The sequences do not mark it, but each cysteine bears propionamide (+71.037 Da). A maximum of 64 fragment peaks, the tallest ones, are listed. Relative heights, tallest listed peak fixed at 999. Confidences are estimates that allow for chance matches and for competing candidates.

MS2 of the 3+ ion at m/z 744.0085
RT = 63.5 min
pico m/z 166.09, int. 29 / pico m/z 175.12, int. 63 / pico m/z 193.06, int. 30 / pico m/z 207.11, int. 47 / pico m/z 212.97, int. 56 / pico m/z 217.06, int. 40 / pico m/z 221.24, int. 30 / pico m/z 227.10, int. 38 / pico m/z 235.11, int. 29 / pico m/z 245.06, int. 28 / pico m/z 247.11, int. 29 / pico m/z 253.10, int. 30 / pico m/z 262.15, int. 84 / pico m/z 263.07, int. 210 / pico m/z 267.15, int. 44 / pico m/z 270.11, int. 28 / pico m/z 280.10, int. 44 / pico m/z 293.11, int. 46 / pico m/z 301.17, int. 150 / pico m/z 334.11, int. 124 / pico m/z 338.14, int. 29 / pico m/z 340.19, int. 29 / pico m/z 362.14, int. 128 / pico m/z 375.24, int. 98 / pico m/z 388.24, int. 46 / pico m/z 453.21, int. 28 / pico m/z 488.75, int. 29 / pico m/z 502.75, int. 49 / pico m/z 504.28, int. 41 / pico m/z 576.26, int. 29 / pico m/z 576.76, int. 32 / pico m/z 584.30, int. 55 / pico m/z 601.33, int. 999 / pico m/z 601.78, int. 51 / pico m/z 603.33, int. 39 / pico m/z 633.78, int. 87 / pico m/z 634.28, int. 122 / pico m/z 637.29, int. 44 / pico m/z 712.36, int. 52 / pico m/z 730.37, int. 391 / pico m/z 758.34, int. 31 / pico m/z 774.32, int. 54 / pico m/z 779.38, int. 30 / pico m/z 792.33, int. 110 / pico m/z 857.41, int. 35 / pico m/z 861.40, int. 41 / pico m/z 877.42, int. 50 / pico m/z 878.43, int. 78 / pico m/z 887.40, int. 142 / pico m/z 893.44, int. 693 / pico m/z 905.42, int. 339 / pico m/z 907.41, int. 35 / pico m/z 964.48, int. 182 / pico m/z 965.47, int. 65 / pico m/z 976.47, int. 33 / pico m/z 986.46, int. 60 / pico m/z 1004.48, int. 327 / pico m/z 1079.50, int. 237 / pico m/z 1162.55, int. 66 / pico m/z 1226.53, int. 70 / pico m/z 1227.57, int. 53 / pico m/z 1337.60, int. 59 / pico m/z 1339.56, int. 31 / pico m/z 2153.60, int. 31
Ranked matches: {"FFDHSGTLVM(ox)DAYEPEISR": "almost certain"}
Precursor mass error: -0.5 ppm
From protein: Signal peptidase complex subunit 2 (SPCS2, E1BEI2)
Position in protein: 196-214
Organism: Bos taurus
Neutral mass: 2229.004 Da
Order taken from the database: F1-T7
Identified fragments: 601.33 (y5), 893.44 (y7), 730.37 (y6), 905.42 (b8), 1004.48 (b9), 1079.50 (y9), 263.07 (M(ox)D internal), 964.48 (y8), 301.17 (y5^2), 887.40 (b8-H2O), 362.14 (VM(ox)D internal), 334.11 (M(ox)DA internal), 634.28 (b11^2 isotope), 792.33 (b7), 375.24 (y3), 633.78 (b11^2), 262.15 (y2), 1226.53 (y10), 175.12 (y1), 986.46 (b9-H2O), 584.30 (y5-NH3), 774.32 (b7-H2O), 712.36 (y6-H2O), 877.42 (a8), 502.75 (b9^2), 207.11 (AY-CO internal), 293.11 (YE internal), 267.15 (a2), 504.28 (y4), 227.10 (EP internal), 576.76 (b10^2 isotope), 253.10 (DH internal), 340.19 (PEI internal), 247.11 (VM(ox) internal), 235.11 (AY internal), 576.26 (b10^2), 453.21 (b8^2)

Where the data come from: This one is from Bos taurus. Sample details: strain: German Holstein; material: kidney cortex and medulla; medium: total mixed ration, 15% crude protein. Proteolysis: trypsin. Measured on Q Exactive HF.